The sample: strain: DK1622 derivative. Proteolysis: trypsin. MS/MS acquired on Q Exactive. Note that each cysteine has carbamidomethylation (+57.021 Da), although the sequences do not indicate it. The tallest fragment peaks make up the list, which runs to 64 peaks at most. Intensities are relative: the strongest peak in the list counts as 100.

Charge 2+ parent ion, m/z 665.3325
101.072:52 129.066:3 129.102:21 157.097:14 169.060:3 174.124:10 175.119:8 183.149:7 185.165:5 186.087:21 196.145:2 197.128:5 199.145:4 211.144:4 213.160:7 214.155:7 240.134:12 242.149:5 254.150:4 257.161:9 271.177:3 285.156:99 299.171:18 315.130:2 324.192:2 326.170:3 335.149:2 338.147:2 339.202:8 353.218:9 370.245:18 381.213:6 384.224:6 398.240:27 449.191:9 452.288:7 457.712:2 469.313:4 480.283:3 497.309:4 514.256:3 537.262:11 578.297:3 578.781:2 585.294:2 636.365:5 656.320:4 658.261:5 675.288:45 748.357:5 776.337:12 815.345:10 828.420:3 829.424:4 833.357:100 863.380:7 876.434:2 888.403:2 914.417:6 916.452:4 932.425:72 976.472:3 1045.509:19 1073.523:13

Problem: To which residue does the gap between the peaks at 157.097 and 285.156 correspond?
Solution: The residue mass of glutamine (Q) is 128.059, which matches the gap of 128.059.

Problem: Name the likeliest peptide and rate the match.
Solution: VGQIVGTPENCR
Estimated confidence: very strong, 99%

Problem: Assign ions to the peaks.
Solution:
* 175.119 = y(1)
* 335.149 = y(2)
* 449.191 = y(3)
* 675.288 = y(5)
* 776.337 = y(6)
* 833.357 = y(7)
* 932.425 = y(8)
* 1045.509 = y(9)
* 157.097 = b(2)
* 285.156 = b(3)
* 398.240 = b(4)
* 497.309 = b(5)
* 658.261 = y(5)-NH3
* 815.345 = y(7)-H2O
* 914.417 = y(8)-H2O
* 457.712 = y(8)-H2O 2+
* 514.256 = y(9)-H2O 2+
* 381.213 = b(4)-NH3
* 480.283 = b(5)-NH3
* 129.102 = a(2)
* 257.161 = a(3)
* 370.245 = a(4)
* 469.313 = a(5)
* 185.165 = internal-IV-CO
* 186.087 = internal-GQ
* 213.160 = internal-IV
* 214.155 = internal-QI-CO
* 242.149 = internal-QI
* 299.171 = internal-GQI
* 101.072 = imm Q

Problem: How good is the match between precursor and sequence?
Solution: Computed m/z 665.3326, giving -0.2 ppm error.